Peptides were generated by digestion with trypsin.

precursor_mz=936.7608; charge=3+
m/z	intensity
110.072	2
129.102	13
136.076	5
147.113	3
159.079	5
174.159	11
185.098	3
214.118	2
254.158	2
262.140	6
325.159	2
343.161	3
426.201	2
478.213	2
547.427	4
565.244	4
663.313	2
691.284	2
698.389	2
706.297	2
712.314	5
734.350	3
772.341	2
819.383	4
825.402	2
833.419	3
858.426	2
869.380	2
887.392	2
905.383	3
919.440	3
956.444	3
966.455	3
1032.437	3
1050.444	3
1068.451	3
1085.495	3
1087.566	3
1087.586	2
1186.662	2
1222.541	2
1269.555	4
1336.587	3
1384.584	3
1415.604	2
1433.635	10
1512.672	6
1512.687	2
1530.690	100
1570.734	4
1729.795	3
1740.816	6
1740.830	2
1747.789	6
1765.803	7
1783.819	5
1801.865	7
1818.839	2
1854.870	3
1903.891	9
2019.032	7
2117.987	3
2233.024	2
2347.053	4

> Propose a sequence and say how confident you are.
TGTTTNDVDYPIPPNHEMIFSTDDK (0.99)

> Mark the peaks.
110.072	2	Imm-H
129.102	13	y1-H2O
136.076	5	Imm-Y
147.113	3	y1
159.079	5	b2
174.159	11	n/a
185.098	3	n/a
214.118	2	n/a
254.158	2	n/a
262.140	6	y2
325.159	2	n/a
343.161	3	b4-H2O
426.201	2	n/a
478.213	2	y4
547.427	4	n/a
565.244	4	y5
663.313	2	n/a
691.284	2	b7
698.389	2	n/a
706.297	2	PPNHEM internal
712.314	5	y6
734.350	3	n/a
772.341	2	b8-H2O
819.383	4	n/a
825.402	2	y7
833.419	3	n/a
858.426	2	n/a
869.380	2	n/a
887.392	2	n/a
905.383	3	b9
919.440	3	n/a
956.444	3	y8
966.455	3	n/a
1032.437	3	n/a
1050.444	3	b10-H2O
1068.451	3	b10
1085.495	3	y9
1087.566	3	n/a
1087.586	2	n/a
1186.662	2	n/a
1222.541	2	y10
1269.555	4	n/a
1336.587	3	y11
1384.584	3	n/a
1415.604	2	n/a
1433.635	10	y12
1512.672	6	y13-H2O
1512.687	2	n/a
1530.690	100	y13
1570.734	4	n/a
1729.795	3	n/a
1740.816	6	n/a
1740.830	2	y15
1747.789	6	n/a
1765.803	7	n/a
1783.819	5	n/a
1801.865	7	n/a
1818.839	2	n/a
1854.870	3	n/a
1903.891	9	y16
2019.032	7	n/a
2117.987	3	y18
2233.024	2	y19
2347.053	4	y20

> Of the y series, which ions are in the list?
y1, y2, y4, y5, y6, y7, y8, y9, y10, y11, y12, y13, y15, y16, y18, y19 and y20.

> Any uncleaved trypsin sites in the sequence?
The peptide contains none.

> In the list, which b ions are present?
b2, b7, b9 and b10.

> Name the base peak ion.
The peak at m/z 1530.690 is assigned to y13, which represents the last 13 residues (PPNHEMIFSTDDK), charge 1+.